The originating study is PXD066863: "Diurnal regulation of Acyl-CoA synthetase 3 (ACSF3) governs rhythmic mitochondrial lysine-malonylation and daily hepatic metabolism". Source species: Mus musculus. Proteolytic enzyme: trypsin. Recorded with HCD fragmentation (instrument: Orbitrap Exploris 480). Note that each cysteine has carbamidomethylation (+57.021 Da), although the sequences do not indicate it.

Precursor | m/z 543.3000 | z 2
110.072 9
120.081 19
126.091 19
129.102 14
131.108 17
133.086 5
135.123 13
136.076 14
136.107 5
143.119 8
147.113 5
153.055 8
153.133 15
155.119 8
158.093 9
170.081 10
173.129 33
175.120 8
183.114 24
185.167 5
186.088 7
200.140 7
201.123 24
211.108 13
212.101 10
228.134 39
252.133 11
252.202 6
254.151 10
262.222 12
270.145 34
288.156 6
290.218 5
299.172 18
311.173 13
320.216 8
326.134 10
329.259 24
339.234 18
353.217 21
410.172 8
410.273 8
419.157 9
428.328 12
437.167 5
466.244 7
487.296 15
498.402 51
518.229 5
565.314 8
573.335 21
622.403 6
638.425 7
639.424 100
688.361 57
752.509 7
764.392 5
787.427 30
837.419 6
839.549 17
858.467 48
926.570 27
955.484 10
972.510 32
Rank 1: INAVDYASVK[Label:13C(6)] (confidence 0.99)
Mods: a heavy SILAC label on K10
Chemical formula: C42[13C]6H78N12O16
Calculated mass: 1084.5860 Da
Error: -0.5 ppm
Bonds covered: 9 of 9
Marked peaks:
110.072 9 ?
120.081 19 ?
126.091 19 ?
129.102 14 ?
131.108 17 ?
133.086 5 ?
135.123 13 y1-H2O
136.076 14 imm. Y
136.107 5 y1-NH3
143.119 8 ?
147.113 5 ?
153.055 8 ?
153.133 15 y1
155.119 8 ?
158.093 9 ?
170.081 10 ?
173.129 33 ?
175.120 8 ?
183.114 24 ?
185.167 5 ?
186.088 7 ?
200.140 7 a2
201.123 24 ?
211.108 13 b2-NH3
212.101 10 ?
228.134 39 b2
252.133 11 ?
252.202 6 y2
254.151 10 ?
262.222 12 ?
270.145 34 ?
288.156 6 ?
290.218 5 ?
299.172 18 b3
311.173 13 ?
320.216 8 ?
326.134 10 ?
329.259 24 ?
339.234 18 y3
353.217 21 ?
410.172 8 ?
410.273 8 y4
419.157 9 ?
428.328 12 ?
437.167 5 int DYAS
466.244 7 ?
487.296 15 ?
498.402 51 ?
518.229 5 ?
565.314 8 ?
573.335 21 y5
622.403 6 ?
638.425 7 ?
639.424 100 ?
688.361 57 y6
752.509 7 ?
764.392 5 ?
787.427 30 y7
837.419 6 ?
839.549 17 ?
858.467 48 y8
926.570 27 ?
955.484 10 y9-NH3
972.510 32 y9